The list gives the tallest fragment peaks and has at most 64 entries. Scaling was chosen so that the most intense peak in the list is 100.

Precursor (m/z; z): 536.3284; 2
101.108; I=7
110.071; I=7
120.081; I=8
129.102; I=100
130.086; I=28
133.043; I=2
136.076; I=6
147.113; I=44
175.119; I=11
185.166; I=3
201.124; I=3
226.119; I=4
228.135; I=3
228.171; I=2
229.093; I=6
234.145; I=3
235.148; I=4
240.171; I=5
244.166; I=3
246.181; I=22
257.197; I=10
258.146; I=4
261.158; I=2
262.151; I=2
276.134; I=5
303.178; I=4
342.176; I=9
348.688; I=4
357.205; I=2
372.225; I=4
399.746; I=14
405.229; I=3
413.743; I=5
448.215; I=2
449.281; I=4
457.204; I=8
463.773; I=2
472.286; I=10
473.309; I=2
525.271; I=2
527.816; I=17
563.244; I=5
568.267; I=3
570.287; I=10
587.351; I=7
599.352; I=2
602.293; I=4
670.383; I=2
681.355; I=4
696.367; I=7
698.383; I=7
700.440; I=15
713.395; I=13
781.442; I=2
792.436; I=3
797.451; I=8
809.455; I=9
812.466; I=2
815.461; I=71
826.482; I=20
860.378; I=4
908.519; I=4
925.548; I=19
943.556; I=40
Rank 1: KKDINNIVK (99%)
Modifications: none; Elemental formula: C47H86N14O14; Precursor error: -2.4 ppm; Matched intensity: 79%
Assigned peaks:
- 129.102: y1-H2O
- 815.461: y7
- 147.113: y1
- 943.556: y8
- 130.086: y1-NH3
- 246.181: y2
- 826.482: b7
- 925.548: b8
- 527.816: prec-NH3++
- 700.440: y6
- 713.395: b6
- 257.197: b2
- 472.286: y8++
- 342.176: internal INN
- 809.455: b7-NH3
- 797.451: y7-H2O
- 457.204: internal DINN
- 587.351: y5
- 696.367: b6-NH3
- 101.108: a1
- 229.093: internal NN
- 413.743: b7++
- 240.171: b2-NH3
- 348.688: b6-NH3++
- 908.519: b8-NH3
- 372.225: b3
- 228.135: internal IN
- 405.229: b7-NH3++
- 463.773: y8-NH3++
- 228.171: y2-H2O
- 357.205: b6++
- 599.352: b5
- 473.309: y4

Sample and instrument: The sample derives from Homo sapiens. Sample details: material: cell line; strain: PEO1. Cleavage enzyme: trypsin. Which fragmentation method? HCD.